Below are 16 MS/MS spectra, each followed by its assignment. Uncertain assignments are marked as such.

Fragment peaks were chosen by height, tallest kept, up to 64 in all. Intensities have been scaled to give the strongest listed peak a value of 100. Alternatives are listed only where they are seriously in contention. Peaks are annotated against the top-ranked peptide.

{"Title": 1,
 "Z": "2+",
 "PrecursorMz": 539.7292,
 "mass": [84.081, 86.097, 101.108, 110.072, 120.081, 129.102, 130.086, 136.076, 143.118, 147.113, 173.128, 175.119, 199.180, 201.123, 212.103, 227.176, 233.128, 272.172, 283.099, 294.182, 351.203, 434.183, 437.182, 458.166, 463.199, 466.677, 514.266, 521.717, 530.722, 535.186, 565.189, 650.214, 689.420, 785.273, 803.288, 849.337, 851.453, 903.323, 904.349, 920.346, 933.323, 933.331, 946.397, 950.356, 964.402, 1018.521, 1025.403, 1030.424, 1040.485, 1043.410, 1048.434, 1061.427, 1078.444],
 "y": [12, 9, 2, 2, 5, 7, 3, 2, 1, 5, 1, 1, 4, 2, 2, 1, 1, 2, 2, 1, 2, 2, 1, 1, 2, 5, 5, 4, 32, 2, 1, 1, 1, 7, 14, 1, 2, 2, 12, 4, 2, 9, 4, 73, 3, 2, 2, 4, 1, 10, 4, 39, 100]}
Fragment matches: 84.081 = imm K-NH3 | 86.097 = imm L/I | 101.108 = imm K | 120.081 = imm F | 129.102 = y1-H2O | 130.086 = y1-NH3 | 136.076 = imm Y | 147.113 = y1 | 212.103 = b2 | 294.182 = y2 | 351.203 = y3 | 434.183 = y7(2+) | 514.266 = y4 | 530.722 = prec-H2O(2+) | 565.189 = b5 | 650.214 = y5-NH3 | 785.273 = b7 | 849.337 = y7-H2O | 946.397 = y8-H2O | 964.402 = y8 | 1078.444 = prec
Top hit: NPSLDYGFK + a calcium ion in place of two protons (+37.947 Da) (site open)
Conf.: moderate, 75%
Alternative assignments: none found
Precursor neutral mass: 1077.444 Da

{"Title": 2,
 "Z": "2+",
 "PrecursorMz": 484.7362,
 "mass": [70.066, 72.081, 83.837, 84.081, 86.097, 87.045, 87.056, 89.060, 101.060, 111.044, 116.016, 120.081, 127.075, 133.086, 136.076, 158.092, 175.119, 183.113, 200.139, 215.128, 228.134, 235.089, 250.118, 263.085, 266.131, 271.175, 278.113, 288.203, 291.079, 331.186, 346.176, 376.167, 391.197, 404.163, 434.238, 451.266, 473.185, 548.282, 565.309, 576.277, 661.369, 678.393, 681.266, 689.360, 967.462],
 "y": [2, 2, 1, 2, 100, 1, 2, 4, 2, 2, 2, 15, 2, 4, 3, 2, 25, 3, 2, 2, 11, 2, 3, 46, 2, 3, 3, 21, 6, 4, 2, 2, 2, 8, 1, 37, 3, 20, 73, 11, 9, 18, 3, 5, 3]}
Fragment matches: 86.097 = imm L/I | 87.056 = imm N | 116.016 = a1 | 120.081 = imm F | 136.076 = imm Y | 158.092 = y1-NH3 | 175.119 = y1 | 200.139 = LN-CO internal | 228.134 = LN internal | 250.118 = NY-CO internal | 263.085 = a2 | 271.175 = y2-NH3 | 278.113 = NY internal | 288.203 = y2 | 291.079 = b2 | 331.186 = y5-NH3(2+) | 376.167 = a3 | 391.197 = LNY internal | 404.163 = b3 | 434.238 = y3-NH3 | 451.266 = y3 | 548.282 = y4-NH3 | 565.309 = y4 | 661.369 = y5-NH3 | 678.393 = y5 | 681.266 = b5
Top hit: C[Pyro-carbamidomethyl]FLNYLR
Conf.: moderate, 75%
Alternative assignments: none found
Precursor neutral mass: 967.458 Da

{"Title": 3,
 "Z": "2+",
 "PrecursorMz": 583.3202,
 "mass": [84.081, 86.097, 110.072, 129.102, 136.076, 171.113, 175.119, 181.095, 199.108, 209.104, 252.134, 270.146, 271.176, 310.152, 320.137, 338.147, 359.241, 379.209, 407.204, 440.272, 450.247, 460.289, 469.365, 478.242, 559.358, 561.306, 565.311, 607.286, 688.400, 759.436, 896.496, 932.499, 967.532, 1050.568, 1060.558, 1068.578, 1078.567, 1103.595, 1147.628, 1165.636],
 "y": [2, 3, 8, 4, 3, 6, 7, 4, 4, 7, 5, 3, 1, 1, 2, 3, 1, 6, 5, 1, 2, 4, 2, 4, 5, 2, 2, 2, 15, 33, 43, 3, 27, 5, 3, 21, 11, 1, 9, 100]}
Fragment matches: 86.097 = imm L/I | 110.072 = imm H | 171.113 = a2 | 175.119 = y1 | 181.095 = b2-H2O | 199.108 = b2 | 209.104 = AH internal | 252.134 = b3-H2O | 270.146 = b3 | 271.176 = y2-NH3 | 310.152 = TAH internal | 320.137 = HAE-H2O internal | 338.147 = HAE internal | 359.241 = y3 | 379.209 = a4 | 407.204 = b4 | 450.247 = a5 | 460.289 = y4 | 478.242 = b5 | 559.358 = y5 | 607.286 = b6 | 688.400 = y6 | 759.436 = y7 | 896.496 = y8 | 967.532 = y9 | 1050.568 = y10-H2O | 1068.578 = y10 | 1165.636 = prec
Top hit: PTAHAEVTAIR
Conf.: very high, 99%
Alternative assignments: none found
Theoretical neutral mass: 1164.6251 Da
Precursor neutral mass: 1164.626 Da

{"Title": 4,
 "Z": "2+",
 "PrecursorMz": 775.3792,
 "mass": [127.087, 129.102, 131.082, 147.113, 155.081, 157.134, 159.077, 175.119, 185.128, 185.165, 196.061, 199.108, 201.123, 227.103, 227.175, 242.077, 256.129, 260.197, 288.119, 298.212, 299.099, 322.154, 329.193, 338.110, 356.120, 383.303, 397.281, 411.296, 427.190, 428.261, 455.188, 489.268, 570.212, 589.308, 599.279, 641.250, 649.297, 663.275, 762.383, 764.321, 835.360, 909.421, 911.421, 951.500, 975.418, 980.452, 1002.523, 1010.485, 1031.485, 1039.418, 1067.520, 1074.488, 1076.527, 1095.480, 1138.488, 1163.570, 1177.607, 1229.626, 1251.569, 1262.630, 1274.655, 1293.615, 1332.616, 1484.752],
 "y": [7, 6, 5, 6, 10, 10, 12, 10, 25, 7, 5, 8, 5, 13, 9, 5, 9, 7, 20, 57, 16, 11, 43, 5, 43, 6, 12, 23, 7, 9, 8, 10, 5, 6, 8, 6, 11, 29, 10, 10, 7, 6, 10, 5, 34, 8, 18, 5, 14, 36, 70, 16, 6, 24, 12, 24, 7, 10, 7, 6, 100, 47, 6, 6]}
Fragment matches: 131.082 = a2 | 159.077 = b2 | 175.119 = y1 | 288.119 = b3 | 329.193 = y3 | 428.261 = y4 | 1076.527 = y9 | 1163.570 = y10 | 1262.630 = y11
Top hit: SAEVSTEW[Dioxidation]SIVPGR
Conf.: very low, 35%
Alternative assignments: none found
Precursor neutral mass: 1548.744 Da

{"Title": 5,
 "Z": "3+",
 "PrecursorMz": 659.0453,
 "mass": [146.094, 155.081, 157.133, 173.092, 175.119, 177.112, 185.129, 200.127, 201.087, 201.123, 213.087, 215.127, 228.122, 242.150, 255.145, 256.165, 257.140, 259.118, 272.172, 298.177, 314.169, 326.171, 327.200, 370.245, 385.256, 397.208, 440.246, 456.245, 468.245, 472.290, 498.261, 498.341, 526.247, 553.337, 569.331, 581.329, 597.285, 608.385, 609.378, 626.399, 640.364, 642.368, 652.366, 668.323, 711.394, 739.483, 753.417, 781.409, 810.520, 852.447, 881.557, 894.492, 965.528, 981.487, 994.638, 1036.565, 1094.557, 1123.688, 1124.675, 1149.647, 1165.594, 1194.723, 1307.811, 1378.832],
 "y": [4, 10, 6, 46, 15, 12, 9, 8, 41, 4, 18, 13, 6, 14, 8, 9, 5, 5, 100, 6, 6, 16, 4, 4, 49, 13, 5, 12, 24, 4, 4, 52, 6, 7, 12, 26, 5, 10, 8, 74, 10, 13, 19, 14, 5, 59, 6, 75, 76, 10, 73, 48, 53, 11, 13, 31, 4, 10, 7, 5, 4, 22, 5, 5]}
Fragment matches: none made
Top hit: no peptide assigned
Precursor neutral mass: 1974.114 Da

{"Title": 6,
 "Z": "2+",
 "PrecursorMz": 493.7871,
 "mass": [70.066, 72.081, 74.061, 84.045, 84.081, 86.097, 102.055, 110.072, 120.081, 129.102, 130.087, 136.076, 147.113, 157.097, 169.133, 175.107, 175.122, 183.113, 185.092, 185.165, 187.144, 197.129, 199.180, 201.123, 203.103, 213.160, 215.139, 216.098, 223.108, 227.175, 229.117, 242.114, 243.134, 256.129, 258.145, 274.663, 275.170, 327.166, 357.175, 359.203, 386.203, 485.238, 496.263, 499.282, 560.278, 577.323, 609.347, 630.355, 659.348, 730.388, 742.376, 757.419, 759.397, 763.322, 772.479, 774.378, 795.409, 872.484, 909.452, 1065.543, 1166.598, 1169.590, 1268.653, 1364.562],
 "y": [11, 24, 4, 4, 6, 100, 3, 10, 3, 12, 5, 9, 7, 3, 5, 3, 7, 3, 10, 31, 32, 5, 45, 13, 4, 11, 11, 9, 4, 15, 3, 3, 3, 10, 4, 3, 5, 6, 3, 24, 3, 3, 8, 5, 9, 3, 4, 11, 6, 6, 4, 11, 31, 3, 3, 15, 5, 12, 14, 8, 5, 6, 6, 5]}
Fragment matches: 84.045 = imm E-H2O | 84.081 = imm K-NH3 | 86.097 = imm L/I | 102.055 = imm E | 129.102 = y1-H2O | 130.087 = y1-NH3 | 147.113 = y1 | 199.180 = a2 | 227.175 = b2 | 258.145 = y2-NH3 | 275.170 = y2 | 357.175 = LEN internal | 386.203 = y3-NH3 | 485.238 = ENLQ internal | 499.282 = y4-NH3 | 630.355 = y5 | 742.376 = y6-NH3 | 759.397 = y6 | 872.484 = y7
Top hit: ILENLQQK at M+1
Conf.: very high, 99%
Alternative assignments: none found
Theoretical neutral mass: 984.5604 Da
Precursor neutral mass: 985.560 Da (M+1 peak)

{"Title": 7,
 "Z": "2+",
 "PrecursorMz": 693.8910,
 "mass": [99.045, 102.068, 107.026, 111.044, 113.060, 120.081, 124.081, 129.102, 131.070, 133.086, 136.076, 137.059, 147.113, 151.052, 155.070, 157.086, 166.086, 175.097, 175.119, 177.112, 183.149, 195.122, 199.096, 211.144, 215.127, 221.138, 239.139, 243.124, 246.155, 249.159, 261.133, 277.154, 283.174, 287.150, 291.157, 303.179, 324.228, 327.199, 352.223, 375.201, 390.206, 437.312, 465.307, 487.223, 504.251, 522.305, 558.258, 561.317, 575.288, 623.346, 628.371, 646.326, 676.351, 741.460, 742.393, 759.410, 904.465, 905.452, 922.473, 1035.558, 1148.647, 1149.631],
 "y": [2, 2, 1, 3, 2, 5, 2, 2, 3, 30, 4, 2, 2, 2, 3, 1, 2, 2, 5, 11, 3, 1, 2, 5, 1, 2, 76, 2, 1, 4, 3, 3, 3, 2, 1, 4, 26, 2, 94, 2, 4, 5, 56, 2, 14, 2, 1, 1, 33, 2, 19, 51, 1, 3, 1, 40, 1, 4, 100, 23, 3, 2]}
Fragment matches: 136.076 = imm Y | 175.119 = y1 | 211.144 = a2 | 239.139 = b2 | 246.155 = y2 | 249.159 = IY-CO internal | 277.154 = IY internal | 303.179 = y3 | 324.228 = a3 | 352.223 = b3 | 390.206 = y4 | 437.312 = a4 | 465.307 = b4 | 487.223 = y5-NH3 | 504.251 = y5 | 558.258 = y6-NH3 | 575.288 = y6 | 623.346 = y12(2+) | 628.371 = b5 | 646.326 = y7 | 741.460 = b6 | 759.410 = y8 | 904.465 = y9-H2O | 905.452 = y9-NH3 | 922.473 = y9 | 1035.558 = y10 | 1148.647 = y11
Top hit: [Formyl]-LPLIYLAANSGAR
Conf.: high, 90%
Alternative assignments: none found
Theoretical neutral mass: 1385.7667 Da
Precursor neutral mass: 1385.767 Da

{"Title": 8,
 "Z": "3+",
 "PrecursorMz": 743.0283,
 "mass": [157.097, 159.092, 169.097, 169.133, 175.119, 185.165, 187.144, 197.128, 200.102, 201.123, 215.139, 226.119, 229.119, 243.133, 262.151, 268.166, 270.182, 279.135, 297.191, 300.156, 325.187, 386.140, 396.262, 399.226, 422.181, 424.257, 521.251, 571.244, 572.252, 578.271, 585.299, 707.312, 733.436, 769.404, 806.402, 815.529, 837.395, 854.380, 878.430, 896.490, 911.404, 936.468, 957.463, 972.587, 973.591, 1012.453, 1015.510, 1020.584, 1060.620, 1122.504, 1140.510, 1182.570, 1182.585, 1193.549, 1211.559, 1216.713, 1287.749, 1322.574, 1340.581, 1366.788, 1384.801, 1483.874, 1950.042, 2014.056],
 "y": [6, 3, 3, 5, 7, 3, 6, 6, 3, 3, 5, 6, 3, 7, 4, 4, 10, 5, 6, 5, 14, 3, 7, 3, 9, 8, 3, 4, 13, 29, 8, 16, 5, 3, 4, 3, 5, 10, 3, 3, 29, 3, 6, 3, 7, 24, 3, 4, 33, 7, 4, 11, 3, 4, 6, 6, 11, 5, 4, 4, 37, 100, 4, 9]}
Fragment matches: 157.097 = b2 | 175.119 = y1 | 262.151 = y2 | 270.182 = b3 | 300.156 = VEA internal | 399.226 = b4 | 422.181 = y3 | 521.251 = y4 | 578.271 = y5 | 707.312 = y6 | 769.404 = b8-H2O | 854.380 = y7 | 911.404 = y8 | 1012.453 = y9 | 1122.504 = y10-H2O | 1140.510 = y10 | 1193.549 = y11-H2O | 1211.559 = y11 | 1322.574 = y12-H2O | 1340.581 = y12
Top hit: GVLESTSLVEAQTGFEGVC[Carbamidomethyl]SR at M+1
Conf.: very high, 99%
Alternative assignments: none found
Theoretical neutral mass: 2225.0634 Da
Precursor neutral mass: 2226.063 Da (M+1 peak)

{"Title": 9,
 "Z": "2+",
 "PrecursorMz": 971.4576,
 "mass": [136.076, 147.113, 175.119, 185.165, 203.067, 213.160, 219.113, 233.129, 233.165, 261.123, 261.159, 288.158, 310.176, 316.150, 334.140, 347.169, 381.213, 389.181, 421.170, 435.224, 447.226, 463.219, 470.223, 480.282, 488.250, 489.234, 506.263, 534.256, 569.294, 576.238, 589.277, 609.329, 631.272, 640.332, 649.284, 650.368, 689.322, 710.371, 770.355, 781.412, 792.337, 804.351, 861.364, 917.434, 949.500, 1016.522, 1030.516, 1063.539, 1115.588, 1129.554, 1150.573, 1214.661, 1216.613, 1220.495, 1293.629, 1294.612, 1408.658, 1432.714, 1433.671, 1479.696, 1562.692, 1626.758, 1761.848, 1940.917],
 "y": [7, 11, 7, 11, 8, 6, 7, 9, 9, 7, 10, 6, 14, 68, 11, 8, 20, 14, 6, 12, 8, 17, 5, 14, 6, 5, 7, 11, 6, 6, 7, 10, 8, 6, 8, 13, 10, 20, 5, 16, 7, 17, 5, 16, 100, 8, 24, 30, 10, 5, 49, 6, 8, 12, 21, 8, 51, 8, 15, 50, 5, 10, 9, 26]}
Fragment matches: 136.076 = imm Y | 147.113 = y1 | 203.067 = b2 | 219.113 = FA internal | 233.165 = LF-CO internal | 261.159 = LF internal | 288.158 = a3 | 310.176 = y2 | 316.150 = b3 | 334.140 = FAD internal | 381.213 = y3 | 435.224 = a4 | 447.226 = DLFA internal | 463.219 = b4 | 470.223 = PAATE internal | 480.282 = y4 | 506.263 = a5 | 534.256 = b5 | 569.294 = PAATEV internal | 609.329 = y5 | 631.272 = b6-H2O | 649.284 = b6 | 710.371 = y6 | 781.412 = y7 | 792.337 = b7 | 861.364 = b8-H2O | 949.500 = y9 | 1063.539 = y10 | 1150.573 = y11 | 1293.629 = y12 | 1408.658 = y13 | 1479.696 = y14 | 1626.758 = y15
Top hit: SDLFADE[Methyl]SNPAATEVAYK
Conf.: high, 90%
Alternative assignments: none found
Theoretical neutral mass: 1940.9004 Da
Precursor neutral mass: 1940.901 Da

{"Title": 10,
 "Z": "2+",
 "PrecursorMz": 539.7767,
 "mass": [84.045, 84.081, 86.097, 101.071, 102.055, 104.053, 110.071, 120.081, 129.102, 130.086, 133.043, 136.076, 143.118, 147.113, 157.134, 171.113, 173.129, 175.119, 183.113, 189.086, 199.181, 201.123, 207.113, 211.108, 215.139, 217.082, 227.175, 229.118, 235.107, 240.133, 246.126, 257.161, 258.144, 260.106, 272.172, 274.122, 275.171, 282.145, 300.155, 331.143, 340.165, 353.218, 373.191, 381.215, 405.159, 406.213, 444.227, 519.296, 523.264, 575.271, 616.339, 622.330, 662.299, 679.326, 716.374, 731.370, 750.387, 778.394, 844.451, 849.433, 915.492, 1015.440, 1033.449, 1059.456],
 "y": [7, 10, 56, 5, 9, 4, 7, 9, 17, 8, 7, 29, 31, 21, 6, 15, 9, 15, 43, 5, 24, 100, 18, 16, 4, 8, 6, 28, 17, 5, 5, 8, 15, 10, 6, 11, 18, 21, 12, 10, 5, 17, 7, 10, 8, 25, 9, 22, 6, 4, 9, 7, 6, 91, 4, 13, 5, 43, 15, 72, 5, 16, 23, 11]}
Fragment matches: 84.045 = imm E-H2O | 84.081 = imm K-NH3 | 86.097 = imm L/I | 101.071 = imm Q | 102.055 = a1 | 104.053 = imm M | 129.102 = y1-H2O | 130.086 = y1-NH3 | 133.043 = imm C(cam) | 143.118 = VA-CO internal | 147.113 = y1 | 171.113 = VA internal | 201.123 = a2 | 211.108 = b2-H2O | 229.118 = b2 | 246.126 = C[Carbamidomethyl]L-CO internal | 257.161 = y2-H2O | 258.144 = y2-NH3 | 260.106 = VC[Carbamidomethyl] internal | 274.122 = C[Carbamidomethyl]L internal | 275.171 = y2 | 282.145 = b3-H2O | 300.155 = b3 | 331.143 = AVC[Carbamidomethyl] internal | 340.165 = y5(2+) | 373.191 = VC[Carbamidomethyl]L internal | 381.215 = b4-H2O | 405.159 = C[Carbamidomethyl]LM internal | 406.213 = y3 | 444.227 = AVC[Carbamidomethyl]L internal | 519.296 = y4 | 662.299 = y5-NH3 | 679.326 = y5 | 778.394 = y6 | 849.433 = y7
Top hit: EVAVC[Carbamidomethyl]LMQK at M+1
Conf.: very high, 99%
Alternative assignments: none found
Theoretical neutral mass: 1076.5358 Da
Precursor neutral mass: 1077.539 Da (M+1 peak)

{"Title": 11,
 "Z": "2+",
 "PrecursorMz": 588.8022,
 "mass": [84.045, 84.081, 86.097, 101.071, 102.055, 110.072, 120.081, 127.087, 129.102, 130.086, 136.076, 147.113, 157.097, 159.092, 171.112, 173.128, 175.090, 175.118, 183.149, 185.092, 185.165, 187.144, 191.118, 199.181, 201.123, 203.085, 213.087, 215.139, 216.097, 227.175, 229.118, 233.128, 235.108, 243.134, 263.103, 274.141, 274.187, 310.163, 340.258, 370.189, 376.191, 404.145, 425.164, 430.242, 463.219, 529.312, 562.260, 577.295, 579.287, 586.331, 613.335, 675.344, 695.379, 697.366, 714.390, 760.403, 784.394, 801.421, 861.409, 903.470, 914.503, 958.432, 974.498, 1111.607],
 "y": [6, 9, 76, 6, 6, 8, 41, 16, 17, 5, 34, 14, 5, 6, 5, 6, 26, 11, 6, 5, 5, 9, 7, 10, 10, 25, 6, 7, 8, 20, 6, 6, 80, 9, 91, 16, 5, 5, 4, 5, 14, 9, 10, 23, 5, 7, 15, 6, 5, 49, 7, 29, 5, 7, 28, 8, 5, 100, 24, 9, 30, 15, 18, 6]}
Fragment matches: 84.045 = imm Q-NH3 | 86.097 = imm L/I | 101.071 = imm Q | 120.081 = imm F | 129.102 = GV-CO internal | 157.097 = GV internal | 173.128 = LS-CO internal | 185.092 = PS internal | 201.123 = LS internal | 216.097 = SQ internal | 235.108 = a2 | 263.103 = b2 | 274.141 = y3 | 376.191 = b3 | 430.242 = y4 | 463.219 = b4 | 529.312 = y5 | 586.331 = y6 | 697.366 = y7-NH3 | 714.390 = y7 | 784.394 = y8-NH3 | 801.421 = y8 | 903.470 = b8 | 914.503 = y9
Top hit: DFLSQGVRPSA
Conf.: very high, 99%
Alternative assignments: none found
Theoretical neutral mass: 1175.5935 Da
Precursor neutral mass: 1175.590 Da

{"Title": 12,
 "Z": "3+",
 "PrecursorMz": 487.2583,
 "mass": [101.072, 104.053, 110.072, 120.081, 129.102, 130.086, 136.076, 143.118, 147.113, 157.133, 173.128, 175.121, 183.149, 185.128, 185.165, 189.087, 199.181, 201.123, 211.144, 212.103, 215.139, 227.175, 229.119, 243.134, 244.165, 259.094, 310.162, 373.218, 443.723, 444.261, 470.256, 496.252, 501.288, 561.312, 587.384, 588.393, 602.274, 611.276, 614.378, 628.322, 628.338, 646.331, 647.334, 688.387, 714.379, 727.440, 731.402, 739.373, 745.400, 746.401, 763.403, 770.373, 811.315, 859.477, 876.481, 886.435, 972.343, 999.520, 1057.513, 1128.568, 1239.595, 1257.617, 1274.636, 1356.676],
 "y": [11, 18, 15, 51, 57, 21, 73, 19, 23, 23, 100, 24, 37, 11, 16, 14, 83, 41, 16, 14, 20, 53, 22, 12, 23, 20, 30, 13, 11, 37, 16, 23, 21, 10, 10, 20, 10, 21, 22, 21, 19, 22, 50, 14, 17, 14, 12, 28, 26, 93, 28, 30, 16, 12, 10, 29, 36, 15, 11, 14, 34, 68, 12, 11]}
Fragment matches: 129.102 = y1-H2O | 130.086 = y1-NH3 | 147.113 = y1 | 215.139 = a2 | 243.134 = b2 | 647.334 = y6 | 714.379 = b7 | 746.401 = y7 | 859.477 = y8 | 1128.568 = b11
Top hit: [Formyl]-TIVDGSLVIDSANK
Conf.: very low, 20%
Alternative assignments: TIVDGS[Formyl]LVIDSANK - very low, 15%
The site of the modification is ambiguous.
Precursor neutral mass: 1458.753 Da

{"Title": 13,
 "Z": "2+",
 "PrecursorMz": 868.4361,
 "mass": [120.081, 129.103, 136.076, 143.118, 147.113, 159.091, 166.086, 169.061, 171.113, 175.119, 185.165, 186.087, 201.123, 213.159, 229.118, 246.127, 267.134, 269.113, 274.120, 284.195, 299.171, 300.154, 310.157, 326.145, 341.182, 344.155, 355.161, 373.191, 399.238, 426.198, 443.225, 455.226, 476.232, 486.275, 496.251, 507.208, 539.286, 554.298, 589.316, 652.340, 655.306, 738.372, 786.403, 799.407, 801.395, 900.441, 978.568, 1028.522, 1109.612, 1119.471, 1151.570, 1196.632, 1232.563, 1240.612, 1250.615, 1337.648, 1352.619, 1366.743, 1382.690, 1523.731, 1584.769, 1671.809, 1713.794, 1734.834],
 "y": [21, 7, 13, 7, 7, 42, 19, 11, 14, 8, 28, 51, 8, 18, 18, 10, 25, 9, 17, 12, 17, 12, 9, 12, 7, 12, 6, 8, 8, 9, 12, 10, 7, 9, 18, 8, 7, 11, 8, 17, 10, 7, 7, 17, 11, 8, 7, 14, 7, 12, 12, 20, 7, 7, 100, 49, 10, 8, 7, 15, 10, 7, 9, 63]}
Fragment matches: 120.081 = imm F | 136.076 = imm Y | 159.091 = imm W | 175.119 = y1 | 185.165 = a2 | 213.159 = b2 | 355.161 = D[Dehydrated]GSL internal | 399.238 = b3 | 486.275 = b4 | 496.251 = y4 | 652.340 = y6 | 799.407 = y7 | 1250.615 = y12 | 1337.648 = y13 | 1523.731 = y14
Top hit: VIWSPD[Dehydrated]GSLFGVAYSR
Conf.: very low, 35%
Alternative assignments: VIWSPDGS[Dehydrated]LFGVAYSR - very low, 5%
The site of the modification is ambiguous.
Precursor neutral mass: 1734.858 Da

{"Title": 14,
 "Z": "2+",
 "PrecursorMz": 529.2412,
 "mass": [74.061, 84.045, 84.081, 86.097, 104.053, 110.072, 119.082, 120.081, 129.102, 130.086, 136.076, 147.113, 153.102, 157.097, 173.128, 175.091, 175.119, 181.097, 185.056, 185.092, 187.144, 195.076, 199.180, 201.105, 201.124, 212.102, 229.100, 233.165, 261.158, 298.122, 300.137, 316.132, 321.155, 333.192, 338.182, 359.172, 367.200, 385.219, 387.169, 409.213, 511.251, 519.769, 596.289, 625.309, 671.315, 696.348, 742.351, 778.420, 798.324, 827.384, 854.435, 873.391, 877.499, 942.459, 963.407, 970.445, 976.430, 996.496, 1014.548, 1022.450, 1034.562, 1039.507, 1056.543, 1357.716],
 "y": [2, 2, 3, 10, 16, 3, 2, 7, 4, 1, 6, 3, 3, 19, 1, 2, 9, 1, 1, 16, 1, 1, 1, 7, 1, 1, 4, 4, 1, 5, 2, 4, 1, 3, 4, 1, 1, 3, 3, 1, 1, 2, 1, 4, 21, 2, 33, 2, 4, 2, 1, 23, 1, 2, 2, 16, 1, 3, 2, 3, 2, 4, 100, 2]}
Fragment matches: 104.053 = imm M | 120.081 = imm F | 136.076 = imm Y | 157.097 = a2 | 175.119 = y1 | 185.092 = b2 | 201.105 = PM-CO internal | 229.100 = PM internal | 298.122 = b3-H2O | 300.137 = PMA internal | 316.132 = b3 | 321.155 = y2-NH3 | 338.182 = y2 | 359.172 = a4 | 387.169 = b4 | 671.315 = y5 | 742.351 = y6 | 873.391 = y7 | 970.445 = y8
Top hit: SPMAGT[Formyl]FYR
Conf.: high, 85%
Alternative assignments: none found
Theoretical neutral mass: 1056.4699 Da
Precursor neutral mass: 1056.468 Da

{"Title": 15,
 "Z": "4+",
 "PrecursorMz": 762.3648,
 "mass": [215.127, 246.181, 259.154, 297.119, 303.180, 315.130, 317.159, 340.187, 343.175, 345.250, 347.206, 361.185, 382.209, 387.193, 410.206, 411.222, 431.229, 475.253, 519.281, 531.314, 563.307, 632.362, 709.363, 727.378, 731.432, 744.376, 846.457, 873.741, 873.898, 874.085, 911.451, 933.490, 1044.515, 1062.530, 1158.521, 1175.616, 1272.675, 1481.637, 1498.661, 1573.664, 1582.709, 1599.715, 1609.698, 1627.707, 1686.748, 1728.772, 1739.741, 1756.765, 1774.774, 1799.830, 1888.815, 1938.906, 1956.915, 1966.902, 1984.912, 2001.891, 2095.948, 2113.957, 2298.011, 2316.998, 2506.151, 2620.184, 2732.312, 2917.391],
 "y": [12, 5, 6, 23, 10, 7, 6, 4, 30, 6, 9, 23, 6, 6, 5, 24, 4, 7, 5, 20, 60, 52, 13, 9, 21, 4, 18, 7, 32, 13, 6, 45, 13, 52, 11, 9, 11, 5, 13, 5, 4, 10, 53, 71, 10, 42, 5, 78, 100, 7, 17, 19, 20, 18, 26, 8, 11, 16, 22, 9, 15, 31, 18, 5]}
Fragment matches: 246.181 = y2 | 297.119 = b3-H2O | 315.130 = b3 | 340.187 = PIE internal | 345.250 = y3 | 410.206 = b4-H2O | 531.314 = y5 | 632.362 = y6 | 731.432 = y7 | 846.457 = y8 | 933.490 = y9 | 1044.515 = y10-H2O | 1062.530 = y10 | 1175.616 = y11 | 1272.675 = y12 | 1481.637 = b13-H2O | 1599.715 = a14 | 1609.698 = b14-H2O | 1627.707 = b14 | 1756.765 = b15-H2O | 1774.774 = b15 | 1956.915 = a17 | 1966.902 = b17-H2O | 1984.912 = b17 | 2095.948 = b18-H2O | 2113.957 = b18 | 2298.011 = b20-H2O | 2506.151 = y22 | 2732.312 = y24 | 2917.391 = y26
Top hit: EGQILC[Carbamidomethyl]YIEQLGGQFPIESDVTGEVVK + a calcium ion in place of two protons (+37.947 Da) (site open)
Conf.: high, 90%
Alternative assignments: none found
Precursor neutral mass: 3045.430 Da

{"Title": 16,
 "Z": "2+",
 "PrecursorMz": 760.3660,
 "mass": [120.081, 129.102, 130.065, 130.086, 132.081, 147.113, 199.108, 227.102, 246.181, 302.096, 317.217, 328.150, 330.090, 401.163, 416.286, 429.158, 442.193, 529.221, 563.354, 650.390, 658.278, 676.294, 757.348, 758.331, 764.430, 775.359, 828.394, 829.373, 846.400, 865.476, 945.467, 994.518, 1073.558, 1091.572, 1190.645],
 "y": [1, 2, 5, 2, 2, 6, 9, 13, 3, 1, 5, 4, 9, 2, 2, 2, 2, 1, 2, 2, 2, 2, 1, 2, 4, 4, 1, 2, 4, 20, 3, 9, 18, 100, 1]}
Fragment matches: 120.081 = imm F | 129.102 = y1-H2O | 130.086 = y1-NH3 | 147.113 = y1 | 199.108 = PE-CO internal | 227.102 = PE internal | 246.181 = y2 | 302.096 = a2 | 317.217 = y3 | 328.150 = PET internal | 330.090 = b2 | 401.163 = a3 | 416.286 = y4 | 429.158 = b3 | 442.193 = PETN internal | 529.221 = PETNS internal | 563.354 = y5 | 650.390 = y6 | 676.294 = PETNSF internal | 764.430 = y7 | 865.476 = y8 | 994.518 = y9 | 1073.558 = y10-H2O | 1091.572 = y10 | 1190.645 = y11
Top hit: C[Pyro-carbamidomethyl]WVPETNSFVAVK
Conf.: moderate, 75%
Alternative assignments: none found
Precursor neutral mass: 1518.717 Da

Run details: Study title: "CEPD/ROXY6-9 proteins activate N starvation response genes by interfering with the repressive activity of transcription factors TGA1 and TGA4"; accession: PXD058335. Sample origin: Arabidopsis thaliana. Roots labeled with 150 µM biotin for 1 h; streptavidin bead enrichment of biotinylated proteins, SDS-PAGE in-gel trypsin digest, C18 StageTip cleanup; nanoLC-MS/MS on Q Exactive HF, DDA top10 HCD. The protein sample was treated with trypsin for digestion. Acquisition was done on Q Exactive HF. Fragments with a clear isotope pattern were recalculated as singly charged ions.